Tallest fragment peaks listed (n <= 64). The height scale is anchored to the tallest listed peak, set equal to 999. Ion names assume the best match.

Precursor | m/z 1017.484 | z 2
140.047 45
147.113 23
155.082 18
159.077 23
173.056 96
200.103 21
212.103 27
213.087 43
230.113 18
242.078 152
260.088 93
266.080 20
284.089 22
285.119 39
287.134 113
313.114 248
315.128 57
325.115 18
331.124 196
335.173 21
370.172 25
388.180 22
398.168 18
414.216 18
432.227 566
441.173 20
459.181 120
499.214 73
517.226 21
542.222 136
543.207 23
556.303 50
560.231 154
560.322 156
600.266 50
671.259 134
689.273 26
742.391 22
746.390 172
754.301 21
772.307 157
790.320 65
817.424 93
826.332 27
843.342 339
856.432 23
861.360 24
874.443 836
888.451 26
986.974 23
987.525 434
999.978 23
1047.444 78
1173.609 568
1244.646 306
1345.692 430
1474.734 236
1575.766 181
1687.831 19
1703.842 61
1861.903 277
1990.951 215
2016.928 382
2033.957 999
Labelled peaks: 147.113: y1 | 335.173: y3 | 432.227: y4 | 560.322: y5 | 746.390: y7 | 817.424: y8 | 874.443: y9 | 987.525: y10 | 1173.609: y11 | 1244.646: y12 | 1345.692: y13 | 1474.734: y14 | 1703.842: y16 | 1861.903: y18 | 173.056: b1 | 260.088: b2 | 331.124: b3 | 459.181: b4 | 560.231: b5 | 689.273: b6 | 790.320: b7 | 861.360: b8 | 1047.444: b9 | 414.216: y4-H2O | 856.432: y9-H2O | 242.078: b2-H2O | 313.114: b3-H2O | 441.173: b4-H2O | 542.222: b5-H2O | 543.207: b5-NH3 | 671.259: b6-H2O | 772.307: b7-H2O | 843.342: b8-H2O | 2033.957: p | 155.082: int(PG) | 159.077: int(SA) | 200.103: int(AQ) | 212.103: int(QT-H2O) | 230.113: int(QT) | 287.134: int(SAQ) | 315.128: int(GAGE) | 388.180: int(SAQT)
Putative peptide: [+43.0058]-ESAQTETAWIGAGEKPGMK (high)
PTMs: carbamylation on the N-terminus | Elemental formula: C86H136N24O31S | Calculated monoisotopic mass: 2032.9524 Da | Backbone bonds with an ion: 16 of 18 | From protein: Gelsolin-like domain-containing protein (NEMVEDRAFT_v1g243391, A7S7K4) | Protein positions: 31-49 | Taxon: Nematostella vectensis | Neutral mass: 2032.953 Da

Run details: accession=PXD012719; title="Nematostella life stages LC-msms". The specimen is from Nematostella vectensis. Protein digestion was performed with trypsin. Acquisition instrument: Q Exactive. Fragment m/z values are singly charged equivalents where a charge could be assigned, and as recorded otherwise.